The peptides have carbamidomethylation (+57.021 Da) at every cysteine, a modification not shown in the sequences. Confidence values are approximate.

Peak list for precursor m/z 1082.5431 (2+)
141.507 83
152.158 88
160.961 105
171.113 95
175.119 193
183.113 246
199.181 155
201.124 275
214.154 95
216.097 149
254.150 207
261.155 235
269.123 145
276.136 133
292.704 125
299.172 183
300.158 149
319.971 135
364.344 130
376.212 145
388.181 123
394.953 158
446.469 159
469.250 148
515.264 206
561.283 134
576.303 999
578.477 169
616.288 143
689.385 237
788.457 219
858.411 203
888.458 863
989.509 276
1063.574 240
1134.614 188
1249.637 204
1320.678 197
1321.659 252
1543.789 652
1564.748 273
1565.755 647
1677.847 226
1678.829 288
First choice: VTASQLEDADAFQVISDINK, 0.99
Mods: none
Chemical formula: C93H150N24O35
Calculated mass: 2163.0695 Da
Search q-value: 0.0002
Source protein: Flagellar hook-associated protein 3 (B9G79_15670, A0A1Z3NBU6)
Residues: 311-330
Protein's organism: Bdellovibrio bacteriovorus
Residues the ladder does not order: V1-T2, A3-Q5, E7-D8, F12-Q13, S16-I18, N19-K20
Fragment matches: 261.16: y2 | 576.30: y5 | 689.39: y6 | 788.46: y7 | 1063.57: y9 | 1134.61: y10 | 1249.64: y11 | 1320.68: y12 | 1564.75: y14 | 1677.85: y15 | 201.12: b2 | 183.11: b2-H2O | 254.15: b3-H2O | 388.18: internal-TASQ

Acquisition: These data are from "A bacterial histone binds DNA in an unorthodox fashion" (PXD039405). Sample conditions: organism: Bdellovibrio bacteriovorus; material: cells; extract: whole cell extract; method: Q Exactive, HCD, 120 min gradient. Enzymatic digestion was performed using trypsin. MS/MS fragmentation: HCD.